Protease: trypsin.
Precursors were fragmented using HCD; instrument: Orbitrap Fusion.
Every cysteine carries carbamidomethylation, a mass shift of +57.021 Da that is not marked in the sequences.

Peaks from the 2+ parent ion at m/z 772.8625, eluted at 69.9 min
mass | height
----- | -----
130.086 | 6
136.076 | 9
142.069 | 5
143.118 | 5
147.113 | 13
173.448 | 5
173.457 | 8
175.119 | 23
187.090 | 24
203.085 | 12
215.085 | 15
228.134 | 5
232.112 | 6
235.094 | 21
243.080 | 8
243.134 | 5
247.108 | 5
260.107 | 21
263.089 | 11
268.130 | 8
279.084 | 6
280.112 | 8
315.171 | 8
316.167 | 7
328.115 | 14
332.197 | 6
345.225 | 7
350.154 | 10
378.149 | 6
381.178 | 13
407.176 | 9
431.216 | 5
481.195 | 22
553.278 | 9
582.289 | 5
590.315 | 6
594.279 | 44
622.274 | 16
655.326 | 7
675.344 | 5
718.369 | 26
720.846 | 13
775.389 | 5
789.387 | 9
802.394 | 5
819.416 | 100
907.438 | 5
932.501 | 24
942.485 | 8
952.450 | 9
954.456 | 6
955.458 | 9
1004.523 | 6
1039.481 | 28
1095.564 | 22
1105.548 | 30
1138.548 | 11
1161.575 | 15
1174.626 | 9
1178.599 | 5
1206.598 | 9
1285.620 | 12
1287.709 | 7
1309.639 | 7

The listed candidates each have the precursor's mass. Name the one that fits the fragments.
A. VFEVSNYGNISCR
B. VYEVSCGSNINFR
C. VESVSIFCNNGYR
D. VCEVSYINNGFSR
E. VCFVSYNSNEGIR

Which one? E, VCFVSYNSNEGIR.

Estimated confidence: 99%
Fragment ions: 1039.481: y9; 175.119: y1; 260.107: b2; 1285.620: y11; 1138.548: y10; 136.076: Imm-Y; 952.450: y8; 789.387: y7; 407.176: b3; 345.225: y3; 232.112: a2; 675.344: y6